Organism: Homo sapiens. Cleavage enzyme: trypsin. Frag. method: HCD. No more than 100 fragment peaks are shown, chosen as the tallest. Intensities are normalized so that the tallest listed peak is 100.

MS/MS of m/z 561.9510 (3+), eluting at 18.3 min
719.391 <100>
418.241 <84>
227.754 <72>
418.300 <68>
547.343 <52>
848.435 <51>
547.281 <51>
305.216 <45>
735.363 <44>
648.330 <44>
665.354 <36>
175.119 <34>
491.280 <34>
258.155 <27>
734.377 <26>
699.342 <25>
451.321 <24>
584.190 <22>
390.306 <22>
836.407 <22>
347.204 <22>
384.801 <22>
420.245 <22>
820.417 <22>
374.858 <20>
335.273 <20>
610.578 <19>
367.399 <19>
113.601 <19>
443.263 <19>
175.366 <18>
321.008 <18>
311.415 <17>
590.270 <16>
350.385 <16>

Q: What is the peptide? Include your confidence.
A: [TMTpro]-IEGDETSTEAATR 99%

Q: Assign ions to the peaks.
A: 175.119 = y1, 347.204 = y3, 418.241 = y4, 547.281 = y5, 648.330 = y6, 735.363 = y7, 836.407 = y8, 418.300 = b1, 547.343 = b2, 719.391 = b4, 848.435 = b5, 258.155 = y2-H2O, 390.306 = a1, 305.216 = tag ion

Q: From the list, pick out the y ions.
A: y1, y3, y4, y5, y6, y7 and y8.

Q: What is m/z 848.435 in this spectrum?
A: The identity of the m/z 848.435 peak is b5: the first 5 residues (IEGDE), charge 1+.

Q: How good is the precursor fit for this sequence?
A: Theoretical m/z = 561.9501, thus error = +1.7 ppm.